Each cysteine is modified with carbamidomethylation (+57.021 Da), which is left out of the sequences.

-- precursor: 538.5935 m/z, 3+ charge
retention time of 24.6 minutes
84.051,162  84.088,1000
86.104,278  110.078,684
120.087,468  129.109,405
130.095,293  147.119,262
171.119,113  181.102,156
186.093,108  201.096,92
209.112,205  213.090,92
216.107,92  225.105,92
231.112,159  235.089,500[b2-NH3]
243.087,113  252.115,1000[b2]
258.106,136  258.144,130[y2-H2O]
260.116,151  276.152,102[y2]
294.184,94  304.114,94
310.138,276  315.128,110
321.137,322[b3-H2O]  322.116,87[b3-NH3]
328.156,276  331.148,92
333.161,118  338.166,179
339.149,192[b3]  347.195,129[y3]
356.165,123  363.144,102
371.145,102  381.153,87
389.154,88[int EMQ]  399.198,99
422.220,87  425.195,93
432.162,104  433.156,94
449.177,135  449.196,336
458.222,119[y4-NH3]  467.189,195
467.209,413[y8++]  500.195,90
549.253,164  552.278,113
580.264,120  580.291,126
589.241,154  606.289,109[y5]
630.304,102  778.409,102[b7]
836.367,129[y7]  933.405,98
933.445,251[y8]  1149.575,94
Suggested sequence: NHSKLTPTEMQAEK
Estimated confidence: good
Modifications: none
Chemical formula: C67H112N20O24S
Cleavages seen: 7 of 13
Order not fixed by the main ion series: N1-H2, K4-T6, T8-E9, M10-Q11, E13-K14

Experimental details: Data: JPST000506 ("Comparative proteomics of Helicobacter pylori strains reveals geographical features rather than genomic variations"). Sample conditions: organism: Helicobacter pylori. Digestion: trypsin.